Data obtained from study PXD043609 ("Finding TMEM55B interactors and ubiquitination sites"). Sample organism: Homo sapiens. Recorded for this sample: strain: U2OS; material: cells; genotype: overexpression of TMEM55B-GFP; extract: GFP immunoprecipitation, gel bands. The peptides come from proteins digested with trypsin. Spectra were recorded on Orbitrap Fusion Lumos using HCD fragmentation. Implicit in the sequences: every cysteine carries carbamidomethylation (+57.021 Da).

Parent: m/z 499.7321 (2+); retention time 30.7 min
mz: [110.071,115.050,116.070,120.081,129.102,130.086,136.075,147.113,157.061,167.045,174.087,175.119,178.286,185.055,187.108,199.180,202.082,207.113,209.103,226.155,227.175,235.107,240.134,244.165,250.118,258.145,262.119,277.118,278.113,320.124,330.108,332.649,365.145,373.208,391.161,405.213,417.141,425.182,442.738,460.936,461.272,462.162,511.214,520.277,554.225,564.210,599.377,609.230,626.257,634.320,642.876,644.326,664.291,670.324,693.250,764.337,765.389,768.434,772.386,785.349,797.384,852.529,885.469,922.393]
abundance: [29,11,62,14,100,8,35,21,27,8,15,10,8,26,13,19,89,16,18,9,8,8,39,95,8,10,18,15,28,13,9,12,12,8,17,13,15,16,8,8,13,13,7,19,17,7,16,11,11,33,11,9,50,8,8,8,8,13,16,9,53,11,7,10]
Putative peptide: SNYNFEKP (99%)
Modified residues: none | Elemental formula: C45H63N11O15 | Calculated monoisotopic mass: 997.4505 Da | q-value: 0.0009 | Taxon: Homo sapiens | Neutral mass: 997.450 Da
Annotation: 116.070 [y1] | 244.165 [y2] | 373.208 [y3] | 520.277 [y4] | 634.320 [y5] | 797.384 [y6] | 202.082 [b2] | 365.145 [b3] | 626.257 [b5] | 226.155 [y2-H2O] | 185.055 [b2-NH3] | 462.162 [b4-NH3] | 609.230 [b5-NH3] | 174.087 [a2] | 391.161 [internal NFE] | 405.213 [internal FEK] | 425.182 [internal YNF] | 554.225 [internal YNFE] | 120.081 [immonium F] | 136.075 [immonium Y]